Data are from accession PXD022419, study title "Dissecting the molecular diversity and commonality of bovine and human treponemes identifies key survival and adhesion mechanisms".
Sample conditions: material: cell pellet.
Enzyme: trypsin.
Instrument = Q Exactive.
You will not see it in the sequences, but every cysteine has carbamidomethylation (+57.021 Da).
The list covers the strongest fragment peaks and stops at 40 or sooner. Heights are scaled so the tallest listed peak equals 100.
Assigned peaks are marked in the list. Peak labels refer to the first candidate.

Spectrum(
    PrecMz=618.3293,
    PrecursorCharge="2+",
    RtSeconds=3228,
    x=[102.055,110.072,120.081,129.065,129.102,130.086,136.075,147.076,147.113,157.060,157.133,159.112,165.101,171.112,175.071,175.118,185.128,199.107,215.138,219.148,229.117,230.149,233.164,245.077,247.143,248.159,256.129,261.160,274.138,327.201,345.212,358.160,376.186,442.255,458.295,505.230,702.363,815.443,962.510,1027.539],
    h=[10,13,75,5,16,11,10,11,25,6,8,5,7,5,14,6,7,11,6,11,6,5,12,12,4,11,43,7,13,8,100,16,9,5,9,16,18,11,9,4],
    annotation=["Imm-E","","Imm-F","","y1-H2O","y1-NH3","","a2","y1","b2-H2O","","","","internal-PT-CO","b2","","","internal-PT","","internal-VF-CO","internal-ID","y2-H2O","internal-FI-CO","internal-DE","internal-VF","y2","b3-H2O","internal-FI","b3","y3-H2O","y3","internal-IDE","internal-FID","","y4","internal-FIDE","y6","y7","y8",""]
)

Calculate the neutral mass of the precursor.
A neutral mass of 1234.644 Da follows from (m/z − 1.00728) × 2.

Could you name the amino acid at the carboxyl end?
That is lysine (K).

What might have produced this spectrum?
#1 SSVFIDEIPTK | 0.99

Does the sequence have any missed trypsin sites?
It has none.